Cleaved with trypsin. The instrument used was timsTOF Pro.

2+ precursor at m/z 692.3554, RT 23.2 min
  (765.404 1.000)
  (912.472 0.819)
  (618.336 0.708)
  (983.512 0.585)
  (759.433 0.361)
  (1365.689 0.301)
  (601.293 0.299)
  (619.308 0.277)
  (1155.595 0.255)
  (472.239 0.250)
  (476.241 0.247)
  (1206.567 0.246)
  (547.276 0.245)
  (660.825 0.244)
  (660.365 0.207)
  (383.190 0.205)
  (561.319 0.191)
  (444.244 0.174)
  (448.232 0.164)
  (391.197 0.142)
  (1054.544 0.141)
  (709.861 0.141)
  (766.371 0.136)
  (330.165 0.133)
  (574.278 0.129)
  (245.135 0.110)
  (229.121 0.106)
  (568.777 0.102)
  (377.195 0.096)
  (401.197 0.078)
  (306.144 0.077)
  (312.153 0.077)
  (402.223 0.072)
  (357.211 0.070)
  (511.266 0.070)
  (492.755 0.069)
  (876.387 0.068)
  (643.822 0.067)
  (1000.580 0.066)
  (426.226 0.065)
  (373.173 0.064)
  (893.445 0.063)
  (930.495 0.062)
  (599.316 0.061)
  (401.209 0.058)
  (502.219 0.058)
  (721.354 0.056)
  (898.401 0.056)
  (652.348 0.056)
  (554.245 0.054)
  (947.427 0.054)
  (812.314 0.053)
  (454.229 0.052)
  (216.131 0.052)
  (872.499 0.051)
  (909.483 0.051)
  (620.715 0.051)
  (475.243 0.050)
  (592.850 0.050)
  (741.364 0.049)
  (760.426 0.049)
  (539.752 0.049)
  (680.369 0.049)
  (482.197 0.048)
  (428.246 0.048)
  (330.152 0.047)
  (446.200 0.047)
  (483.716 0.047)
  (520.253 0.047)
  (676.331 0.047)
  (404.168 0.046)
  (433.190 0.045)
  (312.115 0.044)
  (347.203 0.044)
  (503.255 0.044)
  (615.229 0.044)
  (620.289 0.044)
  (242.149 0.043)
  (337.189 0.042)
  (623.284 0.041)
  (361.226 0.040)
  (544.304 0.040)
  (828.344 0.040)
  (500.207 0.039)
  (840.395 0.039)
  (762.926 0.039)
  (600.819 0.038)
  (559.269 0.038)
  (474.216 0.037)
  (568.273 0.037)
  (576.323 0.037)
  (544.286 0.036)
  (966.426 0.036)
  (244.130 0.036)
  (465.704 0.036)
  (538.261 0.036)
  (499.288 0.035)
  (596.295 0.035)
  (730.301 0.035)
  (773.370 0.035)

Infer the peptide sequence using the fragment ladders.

Precursor: m/z 692.3554; charge: 2+; neutral mass: 1382.696 Da.

The y-ion series, read from the C-terminus, with a start of 19.018 (water plus a proton):
y? 377.195: +358.177 = a gap of unknown composition
y? 448.232: +71.037 = A
y? 561.319: +113.087 = L/I
y? 618.336: +57.017 = G
y? 765.404: +147.068 = F
y? 912.472: +147.068 = F
y? 983.512: +71.040 = A
y? 1054.544: +71.032 = A
y? 1155.595: +101.051 = T
The gap from the last y ion to the whole peptide (MH+) is 228.11, which corresponds to a gap that fits D + L/I, or E + V, or M + P (order open)

b series, N-terminal residue first, counted from a proton (1.007):
b2 229.121: +228.114 = a gap that fits D + L/I, or E + V (order open)
b3 330.165: +101.044 = T
b5 472.239: +142.074 = tentatively A + A
b6 619.308: +147.069 = F
b7 766.371: +147.063 = F

Result: [228.114]TAAFFGLA[358.177], incomplete where a mass is shown. I and L are not distinguished.

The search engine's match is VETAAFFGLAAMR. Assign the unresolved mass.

228.114 = VE (calculated 228.111)
358.177 = AMR (calculated 358.179)
The peptide's calculated mass is 1382.702 Da.

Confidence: firm
Peak identities: 229.121 = b2, 242.149 = int GLA, 244.130 = int TAA, 312.153 = b3-H2O, 330.165 = b3, 373.173 = int ETAA, 377.195 = y3, 383.190 = b4-H2O, 391.197 = int TAAF, 444.244 = a5, 448.232 = y4, 454.229 = b5-H2O, 472.239 = b5, 544.286 = y5-NH3, 561.319 = y5, 601.293 = b6-H2O, 618.336 = y6, 619.308 = b6, 765.404 = y7, 766.371 = b7, 912.472 = y8, 983.512 = y9, 1054.544 = y10, 1155.595 = y11